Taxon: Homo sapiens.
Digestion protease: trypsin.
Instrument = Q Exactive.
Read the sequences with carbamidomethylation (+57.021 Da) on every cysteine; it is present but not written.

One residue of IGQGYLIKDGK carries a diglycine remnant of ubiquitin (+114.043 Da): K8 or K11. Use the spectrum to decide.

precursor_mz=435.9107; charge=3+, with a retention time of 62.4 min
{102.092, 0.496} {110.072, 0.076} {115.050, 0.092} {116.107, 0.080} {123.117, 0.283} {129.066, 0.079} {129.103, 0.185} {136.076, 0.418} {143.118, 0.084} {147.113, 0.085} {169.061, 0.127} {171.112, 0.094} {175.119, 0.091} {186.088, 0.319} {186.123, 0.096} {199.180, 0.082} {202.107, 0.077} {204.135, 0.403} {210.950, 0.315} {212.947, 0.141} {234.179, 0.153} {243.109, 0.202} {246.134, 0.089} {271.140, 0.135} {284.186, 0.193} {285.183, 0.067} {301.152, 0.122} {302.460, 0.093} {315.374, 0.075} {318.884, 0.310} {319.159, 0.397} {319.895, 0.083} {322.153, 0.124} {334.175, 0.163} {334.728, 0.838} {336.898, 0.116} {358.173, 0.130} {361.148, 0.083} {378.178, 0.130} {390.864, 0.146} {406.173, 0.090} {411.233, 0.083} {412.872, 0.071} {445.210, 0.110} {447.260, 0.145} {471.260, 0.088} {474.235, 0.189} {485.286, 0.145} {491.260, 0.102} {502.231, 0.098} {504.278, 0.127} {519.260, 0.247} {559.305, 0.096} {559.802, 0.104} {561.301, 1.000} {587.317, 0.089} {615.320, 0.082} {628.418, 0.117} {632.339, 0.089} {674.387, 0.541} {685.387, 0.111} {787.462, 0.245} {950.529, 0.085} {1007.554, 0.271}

Agreement with y1 at 147.113, y2 at 204.135 and y3 at 319.159 is found for K8 but not for K11. Modification site K8, peptide IGQGYLIK[GG]DGK.

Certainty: 0.99
Fragment assignments:
| m/z | ion |
|---|---|
| 129.103 | y1-H2O |
| 136.076 | imm. Y |
| 143.118 | a2 |
| 147.113 | y1 |
| 171.112 | b2 |
| 186.088 | internal GQ |
| 186.123 | y2-H2O |
| 204.135 | y2 |
| 243.109 | internal GQG |
| 301.152 | y3-H2O |
| 319.159 | y3 |
| 334.175 | internal GYL |
| 358.173 | internal K[GG]D |
| 406.173 | internal GQGY |
| 447.260 | internal GYLI |
| 471.260 | internal IK[GG]D |
| 485.286 | b8-H2O^2 |
| 491.260 | a5 |
| 502.231 | b5-NH3 |
| 504.278 | y8^2 |
| 519.260 | b5 |
| 559.305 | y9-H2O^2 |
| 559.802 | y9-NH3^2 |
| 561.301 | y4 |
| 615.320 | b6-NH3 |
| 632.339 | b6 |
| 674.387 | y5 |
| 787.462 | y6 |
| 950.529 | y7 |
| 1007.554 | y8 |